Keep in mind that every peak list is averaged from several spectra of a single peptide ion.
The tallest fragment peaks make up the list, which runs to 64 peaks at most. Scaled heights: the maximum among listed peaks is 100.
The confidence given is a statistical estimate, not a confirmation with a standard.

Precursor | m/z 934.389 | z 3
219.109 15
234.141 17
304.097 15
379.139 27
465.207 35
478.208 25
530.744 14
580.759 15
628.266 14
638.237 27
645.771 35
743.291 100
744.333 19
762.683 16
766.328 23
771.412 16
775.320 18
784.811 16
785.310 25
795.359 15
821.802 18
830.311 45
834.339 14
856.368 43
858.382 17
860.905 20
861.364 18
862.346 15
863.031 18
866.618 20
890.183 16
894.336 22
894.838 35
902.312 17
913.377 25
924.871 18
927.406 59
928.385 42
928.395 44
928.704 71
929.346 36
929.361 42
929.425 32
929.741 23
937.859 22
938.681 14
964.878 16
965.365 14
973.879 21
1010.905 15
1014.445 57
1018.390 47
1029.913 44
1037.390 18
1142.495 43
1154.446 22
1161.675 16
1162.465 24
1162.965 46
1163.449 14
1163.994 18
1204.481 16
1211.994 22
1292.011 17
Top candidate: AFC(+57.02)VC(+57.02)KPGMSDQMM(+15.99)QSAIDYAC(+57.02)SK, tentative; alternatively AFC(+57.02)VC(+57.02)KPGM(+15.99)SDQMMQSAIDYAC(+57.02)SK, speculative; alternatively AFC(+57.02)VC(+57.02)KPGMSDQM(+15.99)MQSAIDYAC(+57.02)SK, speculative
The doubt is over which residue is modified.
Fragment assignments, assuming the first:
234.141  y2
465.207  y4
628.266  y5
743.291  y6
856.368  y7
927.406  y8
1014.445  y9
1142.495  y10
1018.390  y18++
1162.465  y20++
1211.994  y21++
1292.011  y22++
219.109  b2
379.139  b3
478.208  b4
638.237  b5
766.328  b6
830.311  b14++
894.336  b15++
937.859  b16++
1029.913  b18++
1204.481  b21++
821.802  b14-NH3++
929.361  b16-NH3++
964.878  b17-NH3++
928.385  parent-H2O+++
928.704  parent-NH3+++
894.838  b15++ isotope
928.395  y8 isotope
965.365  b17-NH3++ isotope
1162.965  y20++ isotope
1163.449  y20++ 2nd isotope

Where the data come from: Sample origin: Zea mays. Fragment ions were generated by CID.